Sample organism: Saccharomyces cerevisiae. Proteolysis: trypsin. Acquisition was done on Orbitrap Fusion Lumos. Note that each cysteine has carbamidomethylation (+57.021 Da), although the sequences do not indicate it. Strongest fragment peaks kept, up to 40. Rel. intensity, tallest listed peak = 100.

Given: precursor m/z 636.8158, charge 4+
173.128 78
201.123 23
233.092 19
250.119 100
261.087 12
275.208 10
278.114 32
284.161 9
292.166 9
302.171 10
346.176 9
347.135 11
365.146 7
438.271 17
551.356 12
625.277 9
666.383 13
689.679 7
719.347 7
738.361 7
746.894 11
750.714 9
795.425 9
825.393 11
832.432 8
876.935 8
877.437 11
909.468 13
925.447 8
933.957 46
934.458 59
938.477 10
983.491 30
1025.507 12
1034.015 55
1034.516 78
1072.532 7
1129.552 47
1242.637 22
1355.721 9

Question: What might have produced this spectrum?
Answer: NYSLTVNMEHLIGYNEDIYKK
How sure: confident
Also possible: none found

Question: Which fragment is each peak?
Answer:
m/z 250.119: a2
m/z 1034.516: y17++ isotope
m/z 173.128: int SL-CO
m/z 934.458: y15++ isotope
m/z 1034.015: y17++
m/z 1129.552: y9
m/z 933.957: y15++
m/z 278.114: b2
m/z 983.491: y16++
m/z 201.123: int SL
m/z 1242.637: y10
m/z 438.271: y3
m/z 666.383: y5
m/z 909.468: y7
m/z 261.087: b2-NH3
m/z 551.356: y4
m/z 1025.507: y17-NH3++
m/z 746.894: y12++
m/z 347.135: b3-H2O
m/z 877.437: y14++ isotope
m/z 275.208: y2
m/z 302.171: int SLT
m/z 795.425: y6
m/z 1355.721: y11
m/z 284.161: int SLT-H2O
m/z 292.166: int YK
m/z 876.935: y14++
m/z 925.447: y15-NH3++
m/z 365.146: b3
m/z 689.679: y17+++
m/z 1072.532: y8

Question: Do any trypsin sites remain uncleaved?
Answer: 1 missed: after K20.

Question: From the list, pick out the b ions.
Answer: b2 and b3.

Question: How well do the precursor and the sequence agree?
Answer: The deviation from the calculated m/z of 636.8164 is -1.0 ppm.